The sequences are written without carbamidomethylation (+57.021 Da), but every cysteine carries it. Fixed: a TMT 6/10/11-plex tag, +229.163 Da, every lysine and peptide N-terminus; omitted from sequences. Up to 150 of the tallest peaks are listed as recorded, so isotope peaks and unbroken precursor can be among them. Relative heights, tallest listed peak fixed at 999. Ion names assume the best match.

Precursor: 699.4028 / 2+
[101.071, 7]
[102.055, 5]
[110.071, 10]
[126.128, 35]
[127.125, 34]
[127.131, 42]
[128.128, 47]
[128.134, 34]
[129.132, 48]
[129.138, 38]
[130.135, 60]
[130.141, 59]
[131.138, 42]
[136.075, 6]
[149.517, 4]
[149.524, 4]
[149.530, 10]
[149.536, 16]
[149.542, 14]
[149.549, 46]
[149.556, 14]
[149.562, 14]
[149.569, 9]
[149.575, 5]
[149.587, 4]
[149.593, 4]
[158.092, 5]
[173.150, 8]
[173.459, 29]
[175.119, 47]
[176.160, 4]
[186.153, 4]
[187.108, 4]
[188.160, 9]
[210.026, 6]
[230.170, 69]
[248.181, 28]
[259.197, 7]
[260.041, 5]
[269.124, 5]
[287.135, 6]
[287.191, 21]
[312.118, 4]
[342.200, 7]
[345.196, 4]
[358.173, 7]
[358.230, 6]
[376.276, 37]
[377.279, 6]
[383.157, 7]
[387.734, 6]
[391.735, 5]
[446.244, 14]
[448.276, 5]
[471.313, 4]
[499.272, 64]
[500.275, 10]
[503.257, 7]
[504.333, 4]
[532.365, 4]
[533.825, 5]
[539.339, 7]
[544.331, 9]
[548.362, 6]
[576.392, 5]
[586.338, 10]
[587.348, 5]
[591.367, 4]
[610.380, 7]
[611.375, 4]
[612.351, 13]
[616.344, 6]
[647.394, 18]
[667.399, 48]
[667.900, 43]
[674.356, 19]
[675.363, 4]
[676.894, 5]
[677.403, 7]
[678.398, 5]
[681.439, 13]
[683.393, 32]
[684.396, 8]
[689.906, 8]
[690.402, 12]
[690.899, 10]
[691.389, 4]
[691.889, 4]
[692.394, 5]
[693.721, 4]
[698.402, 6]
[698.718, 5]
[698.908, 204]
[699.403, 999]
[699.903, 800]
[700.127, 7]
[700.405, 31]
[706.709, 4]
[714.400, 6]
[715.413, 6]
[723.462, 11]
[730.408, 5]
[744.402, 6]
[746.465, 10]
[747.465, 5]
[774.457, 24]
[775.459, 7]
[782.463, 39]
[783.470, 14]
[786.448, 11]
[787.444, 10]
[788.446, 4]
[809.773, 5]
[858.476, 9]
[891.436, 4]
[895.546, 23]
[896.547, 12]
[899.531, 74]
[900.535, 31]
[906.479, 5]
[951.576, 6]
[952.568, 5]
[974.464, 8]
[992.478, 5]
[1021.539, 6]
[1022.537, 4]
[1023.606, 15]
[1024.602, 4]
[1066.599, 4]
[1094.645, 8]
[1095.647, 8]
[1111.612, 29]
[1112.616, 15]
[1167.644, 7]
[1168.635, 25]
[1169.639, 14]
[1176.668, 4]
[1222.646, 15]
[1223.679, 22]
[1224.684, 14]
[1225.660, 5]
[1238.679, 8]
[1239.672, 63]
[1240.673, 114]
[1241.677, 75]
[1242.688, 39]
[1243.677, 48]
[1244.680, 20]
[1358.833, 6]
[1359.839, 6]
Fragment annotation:
Q immonium 101.071
E immonium 102.055
reporter ion 126.128
reporter ion 127.125
reporter ion 127.131
reporter ion 128.128
reporter ion 128.134
reporter ion 129.132
reporter ion 129.138
reporter ion 130.135
reporter ion 130.141
reporter ion 131.138
y1-NH3 158.092
y1 175.119
cleaved tag 230.170
a1 259.197
y2-NH3 287.135
b1 287.191
y3-NH3 358.173
b3 499.272
b3 iso1 500.275
y4 503.257
b4 612.351
y5 616.344
b5 683.393
b5 iso1 684.396
prec-H2O++ 690.402
prec-H2O++ iso1 690.899
prec++ 699.403
prec++ iso1 699.903
prec++ iso2 700.405
y6 715.413
b6 782.463
b6 iso1 783.470
y7 786.448
y7 iso1 787.444
y7 iso2 788.446
b7 895.546
b7 iso1 896.547
y8 899.531
y8 iso1 900.535
b8 1023.606
b8 iso1 1024.602
b9 1094.645
b9 iso1 1095.647
y10 1111.612
y10 iso1 1112.616
b10 1223.679
b10 iso1 1224.684
Best candidate: GPDLAVLQAER (0.99)
Calculated mass: 1396.7877 Da | Precursor mass error: +2.4 ppm | Explained intensity: 67% | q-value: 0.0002 | Protein match: Epidermal growth factor receptor kinase substrate 8-like protein 1 (EPS8L1, Q8TE68) | Protein's organism: Homo sapiens | Precursor neutral mass: 1396.791 Da | Residues the ladder does not order: P2-D3

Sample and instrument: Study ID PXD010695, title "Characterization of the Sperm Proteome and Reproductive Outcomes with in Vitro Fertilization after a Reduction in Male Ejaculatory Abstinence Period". The sample is from Homo sapiens. Sample details: material: sperm from semen; clinical group: normal. Proteolysis: trypsin. Fragmentation: HCD; instrument: Orbitrap Fusion.